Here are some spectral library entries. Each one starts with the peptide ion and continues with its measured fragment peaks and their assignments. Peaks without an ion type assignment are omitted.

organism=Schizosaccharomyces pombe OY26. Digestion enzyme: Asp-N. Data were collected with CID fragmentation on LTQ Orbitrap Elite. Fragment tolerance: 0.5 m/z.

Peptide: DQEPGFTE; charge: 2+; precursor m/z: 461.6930
```text
148.08/131 [y1]
244.02/219 [b2]
249.02/659 [y2]
373.08/508 [b3]
550.21/809 [y5]
551.20/139 [y5+i]
661.25/122 [y6-18]
674.24/999 [b6]
675.24/161 [b6+i]
775.32/270 [b7]
```
Confidence in the match: 99%

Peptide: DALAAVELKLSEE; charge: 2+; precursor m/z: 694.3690
```text
371.33/134 [b4]
442.26/246 [b5]
477.26/157 [y4]
541.33/239 [b6]
605.30/511 [y5]
620.95/124 [b12^2]
718.35/322 [y6]
783.39/485 [b8]
847.58/660 [y7]
911.58/260 [b9]
946.50/340 [y8]
1017.47/273 [y9]
1024.65/304 [b10]
1111.67/999 [b11]
```
Confidence in the match: 99%